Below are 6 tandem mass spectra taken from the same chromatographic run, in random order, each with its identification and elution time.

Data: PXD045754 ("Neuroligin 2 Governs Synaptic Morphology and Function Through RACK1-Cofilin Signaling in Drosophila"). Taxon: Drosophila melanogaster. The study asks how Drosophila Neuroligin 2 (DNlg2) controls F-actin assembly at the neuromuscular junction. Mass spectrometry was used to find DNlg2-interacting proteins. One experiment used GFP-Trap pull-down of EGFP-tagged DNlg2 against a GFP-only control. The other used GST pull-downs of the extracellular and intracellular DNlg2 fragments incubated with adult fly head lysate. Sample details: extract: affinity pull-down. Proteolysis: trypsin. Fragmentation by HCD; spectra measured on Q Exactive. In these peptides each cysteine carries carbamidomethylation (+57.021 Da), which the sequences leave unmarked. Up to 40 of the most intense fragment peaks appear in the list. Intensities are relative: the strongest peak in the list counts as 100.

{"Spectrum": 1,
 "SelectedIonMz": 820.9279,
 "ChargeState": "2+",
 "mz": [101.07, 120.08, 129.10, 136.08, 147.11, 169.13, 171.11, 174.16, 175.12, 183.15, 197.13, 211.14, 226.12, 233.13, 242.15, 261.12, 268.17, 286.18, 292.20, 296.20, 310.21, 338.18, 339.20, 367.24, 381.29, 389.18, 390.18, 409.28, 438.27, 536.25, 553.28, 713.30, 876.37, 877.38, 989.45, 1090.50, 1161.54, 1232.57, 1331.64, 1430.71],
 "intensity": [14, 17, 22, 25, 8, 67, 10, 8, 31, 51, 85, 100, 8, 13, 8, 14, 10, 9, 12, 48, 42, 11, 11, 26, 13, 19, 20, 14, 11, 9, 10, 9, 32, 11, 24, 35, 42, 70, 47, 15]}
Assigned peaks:
y1: 175.12
y2: 338.18
y4: 553.28
y5: 713.30
y6: 876.37
y7: 989.45
y8: 1090.50
y9: 1161.54
y10: 1232.57
y11: 1331.64
y12: 1430.71
b2: 211.14
b3: 310.21
b4: 409.28
y4-NH3: 536.25
b3-H2O: 292.20
a2: 183.15
a4: 381.29
int. PV-CO: 169.13
int. VA: 171.11
int. PV: 197.13
int. VAA: 242.15
int. ATI-H2O: 268.17
int. ATI: 286.18
int. PVV: 296.20
int. PVVA: 367.24
int. PVVAA: 438.27
imm Y: 136.08
Possible identities:
* LPVVAATIYCNTYR	99%
Elution time: 51.6 minutes

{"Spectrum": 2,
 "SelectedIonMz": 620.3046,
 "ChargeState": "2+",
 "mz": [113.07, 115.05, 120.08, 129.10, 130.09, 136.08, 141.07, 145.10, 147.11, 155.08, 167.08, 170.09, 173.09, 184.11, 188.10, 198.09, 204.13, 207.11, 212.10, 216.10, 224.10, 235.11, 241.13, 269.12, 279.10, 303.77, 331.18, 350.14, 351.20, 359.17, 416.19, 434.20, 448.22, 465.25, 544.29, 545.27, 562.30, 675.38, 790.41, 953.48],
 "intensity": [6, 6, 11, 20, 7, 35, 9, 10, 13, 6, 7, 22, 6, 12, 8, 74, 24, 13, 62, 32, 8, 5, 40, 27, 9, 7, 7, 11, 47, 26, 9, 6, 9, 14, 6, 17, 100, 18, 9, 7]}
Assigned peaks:
y1: 147.11
y2: 204.13
y3: 351.20
y4: 465.25
y5: 562.30
y6: 675.38
y7: 790.41
y8: 953.48
b2: 115.05
b3: 216.10
y1-H2O: 129.10
y1-NH3: 130.09
y4-NH3: 448.22
y5-NH3: 545.27
b3-H2O: 198.09
b4-H2O: 269.12
a3: 188.10
int. TA-CO: 145.10
int. TA-H2O: 155.08
int. TA: 173.09
int. PN-CO: 184.11
int. AY-CO: 207.11
int. PN: 212.10
int. AY: 235.11
int. YD: 279.10
int. AYD: 350.14
int. PNF: 359.17
int. PNFG: 416.19
imm F: 120.08
imm Y: 136.08
Possible identities:
* GGTAYDIPNFGK	99%
Elution time: 44.8 minutes

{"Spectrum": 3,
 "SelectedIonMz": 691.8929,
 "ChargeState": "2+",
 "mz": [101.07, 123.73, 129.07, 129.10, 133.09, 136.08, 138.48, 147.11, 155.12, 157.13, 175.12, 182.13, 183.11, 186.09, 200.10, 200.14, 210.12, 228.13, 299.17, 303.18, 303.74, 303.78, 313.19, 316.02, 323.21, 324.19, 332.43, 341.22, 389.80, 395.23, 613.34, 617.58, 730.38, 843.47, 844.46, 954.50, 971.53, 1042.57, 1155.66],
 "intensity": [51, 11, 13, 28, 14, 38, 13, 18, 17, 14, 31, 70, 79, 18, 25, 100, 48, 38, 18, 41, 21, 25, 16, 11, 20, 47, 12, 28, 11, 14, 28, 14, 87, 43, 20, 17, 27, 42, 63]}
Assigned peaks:
y1: 175.12
y2: 303.18
y6: 730.38
y7: 843.47
y8: 971.53
y9: 1042.57
y10: 1155.66
b2: 228.13
b3: 341.22
y8-NH3: 954.50
b2-H2O: 210.12
b3-H2O: 323.21
b3-NH3: 324.19
b4-NH3: 395.23
a1: 101.07
a2: 200.14
int. GQ: 186.09
int. AQ: 200.10
int. QIG: 299.17
int. LAQ: 313.19
Possible identities:
* QVLAQIGQIEQR	99%
Elution time: 43.3 minutes

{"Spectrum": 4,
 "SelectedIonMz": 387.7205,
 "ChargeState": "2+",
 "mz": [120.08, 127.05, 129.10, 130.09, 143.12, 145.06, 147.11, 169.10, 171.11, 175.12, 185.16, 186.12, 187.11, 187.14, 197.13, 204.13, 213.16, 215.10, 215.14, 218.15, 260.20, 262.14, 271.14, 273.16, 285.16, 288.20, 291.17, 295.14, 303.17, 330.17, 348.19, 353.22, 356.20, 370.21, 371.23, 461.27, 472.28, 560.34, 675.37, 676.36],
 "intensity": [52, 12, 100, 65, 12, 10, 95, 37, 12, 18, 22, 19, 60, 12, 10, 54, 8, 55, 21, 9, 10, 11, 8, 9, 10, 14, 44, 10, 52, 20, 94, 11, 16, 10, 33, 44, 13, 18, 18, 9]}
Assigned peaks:
y1: 147.11
y2: 204.13
y3: 291.17
y4: 348.19
y5: 461.27
y6: 560.34
y7: 675.37
b2: 215.10
y1-H2O: 129.10
y1-NH3: 130.09
y2-H2O: 186.12
y3-H2O: 273.16
y4-H2O: 330.17
a2: 187.11
int. GS-H2O: 127.05
int. IG-CO: 143.12
int. GS: 145.06
int. IG: 171.11
int. VI-CO: 185.16
int. VI: 213.16
Possible identities:
* VDVIGSGK	99%
Elution time: 22.3 minutes

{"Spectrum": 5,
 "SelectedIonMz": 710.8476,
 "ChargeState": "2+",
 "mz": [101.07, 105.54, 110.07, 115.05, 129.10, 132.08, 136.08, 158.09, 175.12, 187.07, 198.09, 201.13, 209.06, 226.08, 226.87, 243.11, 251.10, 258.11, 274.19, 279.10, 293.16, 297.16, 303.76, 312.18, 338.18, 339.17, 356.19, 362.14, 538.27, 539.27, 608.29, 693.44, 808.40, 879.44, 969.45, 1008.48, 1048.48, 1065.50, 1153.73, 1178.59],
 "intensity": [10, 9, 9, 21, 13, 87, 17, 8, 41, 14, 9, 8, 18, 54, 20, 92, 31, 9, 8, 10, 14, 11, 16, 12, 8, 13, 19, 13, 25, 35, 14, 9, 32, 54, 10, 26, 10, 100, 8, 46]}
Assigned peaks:
y1: 175.12
y2: 274.19
y5: 608.29
y7: 808.40
y8: 879.44
y9: 1008.48
y10: 1065.50
y11: 1178.59
b2: 243.11
b3: 356.19
y1-NH3: 158.09
y10-NH3: 1048.48
b2-NH3: 226.08
b3-H2O: 338.18
b3-NH3: 339.17
int. GE: 187.07
int. VT: 201.13
int. GEA: 258.11
imm Q: 101.07
Possible identities:
* NQLGEAVTSCSVR	99%
Elution time: 31.9 minutes

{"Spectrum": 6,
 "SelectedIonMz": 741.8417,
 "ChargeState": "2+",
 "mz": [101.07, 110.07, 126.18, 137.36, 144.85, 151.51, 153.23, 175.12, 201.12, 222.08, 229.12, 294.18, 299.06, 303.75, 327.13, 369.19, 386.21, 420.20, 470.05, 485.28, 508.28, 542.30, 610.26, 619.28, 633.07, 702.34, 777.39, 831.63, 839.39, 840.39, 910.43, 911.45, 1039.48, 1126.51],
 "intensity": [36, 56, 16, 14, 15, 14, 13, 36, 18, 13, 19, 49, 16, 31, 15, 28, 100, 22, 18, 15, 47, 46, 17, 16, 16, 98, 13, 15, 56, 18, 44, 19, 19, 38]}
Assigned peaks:
y1: 175.12
y3: 386.21
y4: 485.28
y5: 542.30
y6: 702.34
y7: 839.39
y7^2: 420.20
y8: 910.43
y9: 1039.48
y10: 1126.51
b2: 229.12
y3-NH3: 369.19
y11-NH3^2: 619.28
a2: 201.12
imm Q: 101.07
imm H: 110.07
Possible identities:
* LDQSEAHCGVPNR	99%
Elution time: 17.2 minutes